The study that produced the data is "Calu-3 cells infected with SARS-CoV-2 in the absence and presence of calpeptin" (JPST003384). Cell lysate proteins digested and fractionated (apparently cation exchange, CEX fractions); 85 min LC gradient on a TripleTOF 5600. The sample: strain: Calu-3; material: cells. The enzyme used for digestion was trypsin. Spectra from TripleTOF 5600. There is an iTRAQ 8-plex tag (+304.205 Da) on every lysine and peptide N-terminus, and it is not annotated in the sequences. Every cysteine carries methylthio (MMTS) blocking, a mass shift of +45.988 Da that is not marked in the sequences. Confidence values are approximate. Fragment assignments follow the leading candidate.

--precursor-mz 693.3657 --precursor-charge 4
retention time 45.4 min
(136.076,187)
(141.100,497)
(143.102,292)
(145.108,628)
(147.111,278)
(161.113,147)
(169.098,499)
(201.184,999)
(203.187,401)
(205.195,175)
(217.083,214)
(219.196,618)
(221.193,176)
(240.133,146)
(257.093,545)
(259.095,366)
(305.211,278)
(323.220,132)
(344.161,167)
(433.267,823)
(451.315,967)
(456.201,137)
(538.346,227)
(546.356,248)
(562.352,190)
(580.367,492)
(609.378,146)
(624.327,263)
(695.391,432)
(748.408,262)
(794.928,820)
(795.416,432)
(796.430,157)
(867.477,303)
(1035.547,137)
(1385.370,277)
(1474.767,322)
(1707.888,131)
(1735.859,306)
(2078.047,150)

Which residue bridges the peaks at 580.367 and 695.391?
Taking the difference yields 115.024, in agreement with aspartate (D), residue mass 115.027.

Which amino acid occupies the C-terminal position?
K = lysine.

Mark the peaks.
451.315 (y1); 580.367 (y2); 695.391 (y3); 796.430 (y4); 867.477 (y5); 1035.547 (y7); 433.267 (b1); 546.356 (b2); 748.408 (b4); 624.327 (b8++); 1474.767 (b10); 794.928 (b11++); 1735.859 (b12); 562.352 (y2-H2O); 1707.888 (a12); 141.100 (PA-CO internal); 169.098 (PA internal); 240.133 (PAA internal); 305.211 (intact tag)

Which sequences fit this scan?
1. QISDVERDVQNFPAATDEK 99%